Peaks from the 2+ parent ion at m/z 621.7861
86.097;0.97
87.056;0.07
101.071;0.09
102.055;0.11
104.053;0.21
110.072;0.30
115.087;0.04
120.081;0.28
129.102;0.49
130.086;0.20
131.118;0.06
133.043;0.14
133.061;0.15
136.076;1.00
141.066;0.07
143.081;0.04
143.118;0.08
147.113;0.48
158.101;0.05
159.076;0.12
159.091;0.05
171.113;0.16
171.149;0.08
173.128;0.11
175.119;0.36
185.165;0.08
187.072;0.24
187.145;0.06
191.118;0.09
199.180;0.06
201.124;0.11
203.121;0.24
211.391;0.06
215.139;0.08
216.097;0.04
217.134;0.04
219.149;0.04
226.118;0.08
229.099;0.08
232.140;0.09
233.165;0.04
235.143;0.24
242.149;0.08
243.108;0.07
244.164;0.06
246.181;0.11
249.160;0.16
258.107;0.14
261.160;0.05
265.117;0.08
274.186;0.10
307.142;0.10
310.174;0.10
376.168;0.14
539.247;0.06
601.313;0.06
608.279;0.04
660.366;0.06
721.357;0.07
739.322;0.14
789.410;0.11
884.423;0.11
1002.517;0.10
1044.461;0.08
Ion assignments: 147.113 (y1 +K), 539.247 (y4 +NYD), 739.322 (y6 +AE), 187.072 (b2 +GE), 258.107 (b3 +A), 129.102 (y1-18), 130.086 (y1-17), 159.076 (a2), 87.056 (imm N), 102.055 (imm E), 120.081 (imm F), 136.076 (imm Y)
Peptide candidates: {"GEAFVAENYDK": "98%"}
Mods: none
Formula: C55H79N13O20
Theoretical neutral mass: 1241.5564 Da
Error: +1.0 ppm
Backbone bonds with an ion: 5 of 10
Precursor neutral mass: 1241.558 Da

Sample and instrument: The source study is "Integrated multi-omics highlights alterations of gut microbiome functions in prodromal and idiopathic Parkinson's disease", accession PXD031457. Sample details: organism: human gut metagenome; material: feces. The proteins were cleaved with trypsin. Recorded on Q Exactive HF.